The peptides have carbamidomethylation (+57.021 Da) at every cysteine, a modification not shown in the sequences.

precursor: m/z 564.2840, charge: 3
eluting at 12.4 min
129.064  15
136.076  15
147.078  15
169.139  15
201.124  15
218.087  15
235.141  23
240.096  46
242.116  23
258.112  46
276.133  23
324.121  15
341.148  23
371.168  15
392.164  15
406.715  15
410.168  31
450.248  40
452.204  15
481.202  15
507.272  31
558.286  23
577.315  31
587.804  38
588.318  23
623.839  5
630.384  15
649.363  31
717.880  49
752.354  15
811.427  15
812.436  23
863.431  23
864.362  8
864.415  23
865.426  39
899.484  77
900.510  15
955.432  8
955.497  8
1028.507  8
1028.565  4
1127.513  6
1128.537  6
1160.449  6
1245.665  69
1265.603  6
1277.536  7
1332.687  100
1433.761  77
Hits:
#1 EQTSAFQPGDKVEVR (0.90)
PTMs: none | Molecular formula: C72H115N21O26 | Error: -1.2 ppm | Explained intensity: 47% | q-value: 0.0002 | Neutral mass: 1689.830 Da
Fragment matches: [(240.096, "b2-H2O"), (258.112, "b2"), (276.133, "FQ internal"), (341.148, "b3-H2O"), (450.248, "y8^2"), (558.286, "parent-H2O^3"), (587.804, "y10^2"), (630.384, "y5"), (899.484, "y8"), (1245.665, "y11"), (1332.687, "y12"), (1433.761, "y13")]

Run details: Cells lysed, protein cleaned on 1D SDS-PAGE gel, trypsin digestion; nanoLC C18, 45 min gradient, TripleTOF 6600plus in SWATH mode, spectral library from gel slices. Conditions of this sample: organism: Schwanniomyces etchellsii; strain: CECT 11406; material: yeast cells. Cleavage enzyme: trypsin. These spectra were measured on TripleTOF 6600+.